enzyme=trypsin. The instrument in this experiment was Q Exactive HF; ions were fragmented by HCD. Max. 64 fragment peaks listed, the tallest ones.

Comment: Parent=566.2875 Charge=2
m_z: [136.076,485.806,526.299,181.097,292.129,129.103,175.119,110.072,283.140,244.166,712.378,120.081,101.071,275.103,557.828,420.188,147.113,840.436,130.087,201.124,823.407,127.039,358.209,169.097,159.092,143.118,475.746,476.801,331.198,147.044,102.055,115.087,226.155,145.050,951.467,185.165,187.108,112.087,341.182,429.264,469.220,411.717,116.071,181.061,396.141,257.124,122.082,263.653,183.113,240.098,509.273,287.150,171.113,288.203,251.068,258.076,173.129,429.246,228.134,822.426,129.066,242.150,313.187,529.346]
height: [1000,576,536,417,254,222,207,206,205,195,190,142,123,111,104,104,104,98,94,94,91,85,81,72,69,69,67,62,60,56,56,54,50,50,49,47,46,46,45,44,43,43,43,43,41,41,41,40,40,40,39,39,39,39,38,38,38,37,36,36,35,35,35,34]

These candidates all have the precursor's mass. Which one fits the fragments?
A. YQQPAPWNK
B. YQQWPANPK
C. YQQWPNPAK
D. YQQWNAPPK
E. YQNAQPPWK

B

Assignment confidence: very high, 99%
Fragment ions:
  136.076 Imm-Y
  526.299 y5+
  292.129 b2+
  129.103 y1-H2O+
  283.140 PAN internal
  244.166 y2+
  712.378 y6+
  101.071 Imm-Q
  275.103 b2-NH3+
  420.188 b3+
  147.113 y1+
  840.436 y7+
  130.087 y1-NH3+
  823.407 y7-NH3+
  358.209 y3+
  169.097 PA internal
  159.092 Imm-W
  226.155 y2-H2O+
  951.467 y8-NH3+
  341.182 y3-NH3+
  469.220 WPAN internal
  257.124 QQ internal
  263.653 y5++
  509.273 y5-NH3+
  429.246 y4+